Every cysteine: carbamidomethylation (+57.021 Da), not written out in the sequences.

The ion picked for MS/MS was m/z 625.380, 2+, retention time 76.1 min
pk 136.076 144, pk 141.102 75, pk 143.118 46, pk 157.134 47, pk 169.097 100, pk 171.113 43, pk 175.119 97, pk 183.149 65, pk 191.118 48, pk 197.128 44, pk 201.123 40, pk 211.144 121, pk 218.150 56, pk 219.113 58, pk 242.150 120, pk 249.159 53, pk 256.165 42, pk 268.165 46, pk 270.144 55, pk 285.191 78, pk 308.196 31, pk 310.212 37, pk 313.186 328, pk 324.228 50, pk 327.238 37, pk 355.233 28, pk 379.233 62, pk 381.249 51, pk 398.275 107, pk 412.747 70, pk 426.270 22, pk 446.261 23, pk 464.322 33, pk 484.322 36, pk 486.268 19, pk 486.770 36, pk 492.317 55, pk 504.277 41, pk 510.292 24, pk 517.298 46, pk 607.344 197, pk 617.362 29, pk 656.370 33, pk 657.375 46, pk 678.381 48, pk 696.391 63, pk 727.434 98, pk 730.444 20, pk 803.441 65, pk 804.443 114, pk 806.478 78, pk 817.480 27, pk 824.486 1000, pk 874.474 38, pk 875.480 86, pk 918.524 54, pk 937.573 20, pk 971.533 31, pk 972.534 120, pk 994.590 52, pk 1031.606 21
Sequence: AALGIPPLALDAK [0.99]
Modified residues: none
Measured neutral mass: 1248.745 Da
Order not fixed by the main ion series: A1-L3, P7-L8, L10-D11, A12-K13
Peak identities:
pk 136.076 144 [n/a], pk 141.102 75 [n/a], pk 143.118 46 [n/a], pk 157.134 47 [n/a], pk 169.097 100 [n/a], pk 171.113 43 [n/a], pk 175.119 97 [n/a], pk 183.149 65 [n/a], pk 191.118 48 [n/a], pk 197.128 44 [n/a], pk 201.123 40 [y2-NH3], pk 211.144 121 [n/a], pk 218.150 56 [y2], pk 219.113 58 [n/a], pk 242.150 120 [internal ALG], pk 249.159 53 [n/a], pk 256.165 42 [b3], pk 268.165 46 [internal GIP], pk 270.144 55 [n/a], pk 285.191 78 [a4], pk 308.196 31 [internal IPP], pk 310.212 37 [n/a], pk 313.186 328 [b4], pk 324.228 50 [n/a], pk 327.238 37 [n/a], pk 355.233 28 [internal ALGI], pk 379.233 62 [internal PPLA], pk 381.249 51 [internal LGIP], pk 398.275 107 [a5], pk 412.747 70 [y8(2+)], pk 426.270 22 [b5], pk 446.261 23 [y4], pk 464.322 33 [n/a], pk 484.322 36 [n/a], pk 486.268 19 [n/a], pk 486.770 36 [n/a], pk 492.317 55 [internal PPLAL], pk 504.277 41 [n/a], pk 510.292 24 [internal PLALD], pk 517.298 46 [y5], pk 607.344 197 [internal PPLALD], pk 617.362 29 [n/a], pk 656.370 33 [n/a], pk 657.375 46 [n/a], pk 678.381 48 [n/a], pk 696.391 63 [n/a], pk 727.434 98 [y7], pk 730.444 20 [n/a], pk 803.441 65 [n/a], pk 804.443 114 [n/a], pk 806.478 78 [y8-H2O], pk 817.480 27 [n/a], pk 824.486 1000 [y8], pk 874.474 38 [n/a], pk 875.480 86 [n/a], pk 918.524 54 [n/a], pk 937.573 20 [y9], pk 971.533 31 [n/a], pk 972.534 120 [n/a], pk 994.590 52 [y10], pk 1031.606 21 [n/a]

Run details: Proteolysis: trypsin. Run on Q Exactive.